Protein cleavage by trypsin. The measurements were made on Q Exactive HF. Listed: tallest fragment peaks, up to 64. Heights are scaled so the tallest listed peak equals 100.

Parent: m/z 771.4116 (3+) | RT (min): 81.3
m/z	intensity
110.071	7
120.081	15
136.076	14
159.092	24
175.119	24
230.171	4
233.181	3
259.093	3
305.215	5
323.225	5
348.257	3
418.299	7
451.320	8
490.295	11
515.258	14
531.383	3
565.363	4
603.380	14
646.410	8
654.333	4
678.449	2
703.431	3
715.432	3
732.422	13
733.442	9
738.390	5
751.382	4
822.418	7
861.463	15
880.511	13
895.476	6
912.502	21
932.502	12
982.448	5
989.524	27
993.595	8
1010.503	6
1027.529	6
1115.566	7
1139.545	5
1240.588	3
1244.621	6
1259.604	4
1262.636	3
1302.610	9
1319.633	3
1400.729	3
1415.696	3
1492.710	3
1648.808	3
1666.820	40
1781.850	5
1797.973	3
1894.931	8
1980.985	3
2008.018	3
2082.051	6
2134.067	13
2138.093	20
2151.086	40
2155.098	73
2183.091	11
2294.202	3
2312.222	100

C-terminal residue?
R, arginine.

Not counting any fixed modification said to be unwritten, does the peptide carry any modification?
Reportable modification: yes; a TMTpro tag on the N-terminus.

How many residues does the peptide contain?
It has 16 residues.

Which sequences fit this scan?
[TMTpro]-LLDSFIYEDQIRPQDR
ID confidence: confident, 99%

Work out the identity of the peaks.
ion	m/z
y(1)	175.119
y(4)	515.258
y(7)	912.502
y(8)	1027.529
y(10)	1319.633
y(13)	1666.820
y(14)	1781.850
y(15)	1894.931
b(1)	418.299
b(2)	531.383
b(3)	646.410
b(4)	733.442
b(5)	880.511
b(6)	993.595
b(9)	1400.729
b(12)	1797.973
b(15)	2138.093
y(5)-17	654.333
y(7)-17	895.476
y(8)-17	1010.503
y(9)-17	1139.545
y(10)-17	1302.610
y(11)-17	1415.696
y(13)-18	1648.808
b(4)-18	715.432
precursor	2312.222
immonium F	120.081
immonium Y	136.076
cleaved tag	305.215

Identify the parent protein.
Band 3 anion transport protein (Slc4a1, P23562), residues 149 to 164.

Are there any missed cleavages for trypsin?
Missed cleavages: none.

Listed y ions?
y1, y4, y7, y8, y10, y13, y14 and y15.